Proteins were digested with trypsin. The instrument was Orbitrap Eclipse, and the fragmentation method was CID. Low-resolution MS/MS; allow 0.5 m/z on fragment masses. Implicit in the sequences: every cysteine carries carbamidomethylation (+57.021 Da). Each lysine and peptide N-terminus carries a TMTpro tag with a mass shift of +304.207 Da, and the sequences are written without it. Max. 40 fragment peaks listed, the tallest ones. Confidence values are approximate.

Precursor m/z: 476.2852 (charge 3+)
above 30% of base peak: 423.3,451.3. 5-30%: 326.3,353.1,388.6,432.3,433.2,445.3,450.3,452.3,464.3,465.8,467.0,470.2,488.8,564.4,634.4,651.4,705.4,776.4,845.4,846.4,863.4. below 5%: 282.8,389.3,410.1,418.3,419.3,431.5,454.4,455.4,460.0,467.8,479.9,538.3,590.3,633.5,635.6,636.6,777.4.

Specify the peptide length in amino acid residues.
Residues: 8.

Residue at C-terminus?
Lysine, K.

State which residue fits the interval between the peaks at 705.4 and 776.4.
The interval measures 71.0 and matches alanine (A), residue mass 71.0.

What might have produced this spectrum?
1. EAEAASIK (prob. 99%)

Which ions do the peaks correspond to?
423.3 is b6-H2O^2, 432.3 is b6^2, 451.3 is y1, 452.3 is y1 isotope, 564.4 is y2, 634.4 is b3 or y3-NH3, 651.4 is y3, 705.4 is b4, 776.4 is b5, 777.4 is b5 isotope, 845.4 is b6-H2O, 846.4 is b6-H2O isotope, 863.4 is b6

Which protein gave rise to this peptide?
Vinculin (VCL, P18206), residues 1108 to 1115.

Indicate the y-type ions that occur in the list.
y1, y2 and y3.

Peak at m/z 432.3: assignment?
The peak at m/z 432.3 belongs to b6^2, i.e. the first 6 residues (EAEAAS), charge 2+.

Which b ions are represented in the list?
b4, b5 and b6.